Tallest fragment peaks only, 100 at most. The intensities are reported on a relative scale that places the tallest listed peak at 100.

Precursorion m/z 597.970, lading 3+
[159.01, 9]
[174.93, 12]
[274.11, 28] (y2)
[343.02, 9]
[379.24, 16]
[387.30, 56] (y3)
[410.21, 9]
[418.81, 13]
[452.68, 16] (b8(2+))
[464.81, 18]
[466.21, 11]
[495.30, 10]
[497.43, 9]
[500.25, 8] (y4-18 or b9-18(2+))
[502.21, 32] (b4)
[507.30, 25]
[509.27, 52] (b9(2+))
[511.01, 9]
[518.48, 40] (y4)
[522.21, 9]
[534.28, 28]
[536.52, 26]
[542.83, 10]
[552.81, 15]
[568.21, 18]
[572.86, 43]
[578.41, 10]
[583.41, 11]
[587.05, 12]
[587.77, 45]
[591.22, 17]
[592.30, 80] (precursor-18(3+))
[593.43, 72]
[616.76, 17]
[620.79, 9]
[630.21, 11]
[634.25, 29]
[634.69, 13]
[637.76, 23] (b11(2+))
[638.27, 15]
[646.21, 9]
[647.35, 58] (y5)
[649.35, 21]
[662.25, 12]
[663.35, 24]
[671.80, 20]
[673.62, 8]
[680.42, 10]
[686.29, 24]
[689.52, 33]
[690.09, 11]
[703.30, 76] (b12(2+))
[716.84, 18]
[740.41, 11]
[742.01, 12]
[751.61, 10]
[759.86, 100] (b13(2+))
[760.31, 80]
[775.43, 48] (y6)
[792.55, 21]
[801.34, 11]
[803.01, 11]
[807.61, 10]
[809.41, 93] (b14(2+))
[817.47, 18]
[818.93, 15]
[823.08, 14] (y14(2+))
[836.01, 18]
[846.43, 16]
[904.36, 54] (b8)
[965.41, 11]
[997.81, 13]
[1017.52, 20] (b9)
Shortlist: {"FPPC(cam)TPFGIQEMIVR": "99%"}
Backbone bonds with an ion: 9 of 14
Residues whose order the peaks leave open: P2-C4, T5-G8

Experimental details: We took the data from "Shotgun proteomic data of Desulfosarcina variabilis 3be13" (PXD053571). The origin of the sample is Desulfosarcina variabilis str. Montpellier. Proteins were subjected to digestion with trypsin. The peptides were measured on Bruker Daltonics amaZon series. Fragments were measured at unit resolution, so match them within 0.5 m/z.